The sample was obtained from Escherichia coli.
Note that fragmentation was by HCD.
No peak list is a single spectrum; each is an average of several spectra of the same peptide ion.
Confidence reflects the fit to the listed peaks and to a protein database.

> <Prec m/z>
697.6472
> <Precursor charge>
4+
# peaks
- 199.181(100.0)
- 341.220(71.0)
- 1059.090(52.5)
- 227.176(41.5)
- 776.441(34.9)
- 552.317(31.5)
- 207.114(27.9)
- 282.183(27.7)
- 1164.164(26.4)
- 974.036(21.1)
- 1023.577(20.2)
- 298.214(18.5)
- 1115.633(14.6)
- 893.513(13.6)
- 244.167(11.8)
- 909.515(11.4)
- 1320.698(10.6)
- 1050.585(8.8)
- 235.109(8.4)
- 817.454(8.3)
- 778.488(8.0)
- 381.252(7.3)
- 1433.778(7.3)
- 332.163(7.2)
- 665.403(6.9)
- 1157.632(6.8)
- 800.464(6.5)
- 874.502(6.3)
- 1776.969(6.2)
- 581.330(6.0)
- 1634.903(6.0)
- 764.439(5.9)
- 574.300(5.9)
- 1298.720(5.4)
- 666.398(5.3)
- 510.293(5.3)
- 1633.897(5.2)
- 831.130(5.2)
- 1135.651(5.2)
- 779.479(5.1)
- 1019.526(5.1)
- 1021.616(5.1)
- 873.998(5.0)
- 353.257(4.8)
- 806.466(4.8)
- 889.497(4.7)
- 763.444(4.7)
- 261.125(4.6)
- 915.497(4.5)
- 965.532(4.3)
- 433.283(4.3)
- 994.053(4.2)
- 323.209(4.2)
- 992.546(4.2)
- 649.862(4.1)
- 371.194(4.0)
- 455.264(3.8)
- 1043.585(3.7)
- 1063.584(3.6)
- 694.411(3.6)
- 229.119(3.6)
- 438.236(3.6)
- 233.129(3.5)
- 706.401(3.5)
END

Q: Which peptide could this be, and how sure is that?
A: LIAYPIAVEALSLIYNKDLLPNPPK plus a sodium ion in place of a proton (+21.982 Da), site not determined (almost certain, 99%)

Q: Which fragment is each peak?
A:
244.167	y2
341.220	y3
455.264	y4
552.317	y5
665.403	y6
778.488	y7
915.497	y8
1043.585	y9
1157.632	y10
1320.698	y11
1433.778	y12
1633.897	y14
817.454	y14++
873.998	y15++
909.515	y16++
974.036	y17++
1023.577	y18++
1059.090	y19++
706.401	y19+++
1115.633	y20++
1164.164	y21++
776.441	y21+++
227.176	b2
298.214	b3
323.209	y3-H2O
438.236	y4-NH3
965.532	y17-NH3++
1050.585	y19-NH3++
199.181	a2
207.114	AY-CO internal
229.119	VE internal
233.129	YP-CO internal
235.109	AY internal
261.125	YP internal
282.183	PIA internal
332.163	AYP internal
371.194	AVEA internal
381.252	PIAV internal
510.293	PIAVE internal
581.330	PIAVEA internal
666.398	y6 13C
779.479	y7 13C
874.502	y15++ 13C
1634.903	y14 13C

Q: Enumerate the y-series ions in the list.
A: y2, y3, y4, y5, y6, y7, y8, y9, y10, y11, y12, y14, y15, y16, y17, y18, y19, y20 and y21.